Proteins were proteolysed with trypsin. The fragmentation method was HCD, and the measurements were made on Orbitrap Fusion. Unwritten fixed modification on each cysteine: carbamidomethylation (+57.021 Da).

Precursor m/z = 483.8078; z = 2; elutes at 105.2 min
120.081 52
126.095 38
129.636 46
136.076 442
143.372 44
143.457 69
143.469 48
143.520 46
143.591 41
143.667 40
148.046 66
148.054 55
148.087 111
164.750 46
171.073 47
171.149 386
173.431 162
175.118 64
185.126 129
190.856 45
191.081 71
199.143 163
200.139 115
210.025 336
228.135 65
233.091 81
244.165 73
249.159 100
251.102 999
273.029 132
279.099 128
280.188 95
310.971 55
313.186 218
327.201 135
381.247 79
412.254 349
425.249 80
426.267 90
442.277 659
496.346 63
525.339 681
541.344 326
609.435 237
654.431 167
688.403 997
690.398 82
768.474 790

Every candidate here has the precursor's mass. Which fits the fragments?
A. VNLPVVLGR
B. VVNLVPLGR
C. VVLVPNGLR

The answer is B. Matching b and y ions: 2 for A, 9 for B and 3 for C.

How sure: 99%
Peaks accounted for: 175.118 = y(1)+; 442.277 = y(4)+; 541.344 = y(5)+; 654.431 = y(6)+; 768.474 = y(7)+; 199.143 = b(2)+; 313.186 = b(3)+; 426.267 = b(4)+; 525.339 = b(5)+; 425.249 = y(4)-NH3+; 171.149 = a(2)+; 327.201 = int. VNL